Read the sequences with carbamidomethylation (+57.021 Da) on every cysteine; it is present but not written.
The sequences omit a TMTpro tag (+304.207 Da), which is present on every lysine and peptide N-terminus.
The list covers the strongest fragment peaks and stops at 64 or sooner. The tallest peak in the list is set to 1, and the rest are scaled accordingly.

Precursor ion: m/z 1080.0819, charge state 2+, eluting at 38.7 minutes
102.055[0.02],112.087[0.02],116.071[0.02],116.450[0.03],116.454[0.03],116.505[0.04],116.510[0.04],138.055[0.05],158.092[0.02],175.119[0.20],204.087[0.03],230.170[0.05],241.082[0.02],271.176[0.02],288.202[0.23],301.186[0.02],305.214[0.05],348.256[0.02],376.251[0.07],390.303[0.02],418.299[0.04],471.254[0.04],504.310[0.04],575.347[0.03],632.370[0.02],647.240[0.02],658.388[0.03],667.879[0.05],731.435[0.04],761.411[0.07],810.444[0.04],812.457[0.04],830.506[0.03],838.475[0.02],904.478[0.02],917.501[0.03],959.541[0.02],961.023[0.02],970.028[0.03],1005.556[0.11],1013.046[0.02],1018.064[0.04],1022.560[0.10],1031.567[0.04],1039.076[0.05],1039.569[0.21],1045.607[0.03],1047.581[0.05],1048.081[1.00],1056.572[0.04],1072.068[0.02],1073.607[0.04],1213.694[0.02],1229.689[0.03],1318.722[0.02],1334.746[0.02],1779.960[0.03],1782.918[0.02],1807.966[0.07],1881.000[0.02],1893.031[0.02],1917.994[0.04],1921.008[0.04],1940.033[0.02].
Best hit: AQAGEGVRPSPM[Oxidation]QLELR, very strong, 99%
Modifications: oxidation on M12
Calculated mass: 2158.1489 Da
Bonds covered: 10 of 16
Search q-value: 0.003
From protein: Pyridoxal kinase (PDXK, O00764)
Location: 276-292
Measured neutral mass: 2158.149 Da
Order not fixed by the main ion series: G6-V7, P9-M12, Q13-E15
Peak annotations: imm(E) at 102.055; imm(R-NH3) at 112.087; y1-NH3 at 158.092; y1 at 175.119; y2-NH3 at 271.176; y2 at 288.202; tag ion at 305.214; a1 at 348.256; b1 at 376.251; b2 at 504.310; b3 at 575.347; b4 at 632.370; y5 at 658.388; b5 at 761.411; y7-CH4SO at 838.475; b7 at 917.501; y9-CH4SO at 1022.560; a8 at 1045.607; prec-CH4SO++ at 1048.081; b8-NH3 at 1056.572; b8 at 1073.607; y12-CH4SO at 1334.746; b15-CH4SO at 1807.966

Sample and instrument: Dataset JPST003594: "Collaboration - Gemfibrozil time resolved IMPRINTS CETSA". The sample comes from Homo sapiens. Sample conditions: strain: PC3; fraction: 7. The proteins were cleaved with trypsin. Instrument: Q Exactive (fragmentation by HCD).